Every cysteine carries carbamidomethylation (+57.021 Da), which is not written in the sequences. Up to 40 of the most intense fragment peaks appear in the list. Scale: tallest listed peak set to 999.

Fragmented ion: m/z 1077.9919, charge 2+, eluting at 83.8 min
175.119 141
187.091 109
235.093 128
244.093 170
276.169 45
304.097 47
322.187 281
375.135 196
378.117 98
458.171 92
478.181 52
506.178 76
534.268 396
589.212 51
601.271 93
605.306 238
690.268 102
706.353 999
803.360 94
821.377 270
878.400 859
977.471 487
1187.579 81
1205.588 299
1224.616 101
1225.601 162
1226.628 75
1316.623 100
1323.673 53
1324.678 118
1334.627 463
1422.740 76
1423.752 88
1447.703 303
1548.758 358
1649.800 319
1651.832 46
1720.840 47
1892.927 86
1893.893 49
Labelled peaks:
mz,ion
322.187,y2 +RF
534.268,y4 +PD
605.306,y5 +A
706.353,y6 +T
821.377,y7 +N[Deamidated]
878.400,y8 +G
977.471,y9 +V
1205.588,y11 +EV
1334.627,y12 +E
1447.703,y13 +L
1548.758,y14 +T
1649.800,y15 +T
1720.840,y16 +A
378.117,b3 +MMD
506.178,b5 +GA
803.360,y7-H2O
1187.579,y11-H2O
1316.623,y12-H2O
589.212,b6-H2O
690.268,b7-H2O
235.093,a2
478.181,a5
244.093,int DGA
304.097,int MDG
375.135,int MDGA
Peptide: MMDGATTLEEVVGN[Deamidated]TAPDRF
Probability: 0.99
Molecular formula: C90H143N23O34S2
Precursor mass error: +3.9 ppm
Bonds covered: 14 of 19
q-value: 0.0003
Protein match: Type IV pilus assembly ATPase PilB (pilB, Q1D098)
Observed mass: 2153.969 Da
Order not fixed by the main ion series: M1-D3, E10-V11, P17-D18, R19-F20

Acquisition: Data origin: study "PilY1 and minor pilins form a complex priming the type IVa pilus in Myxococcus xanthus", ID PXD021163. The material is from Myxococcus xanthus DK 1622. The sample: strain: DK1622 derivative. Proteolysis was carried out with trypsin. These spectra were measured on Q Exactive.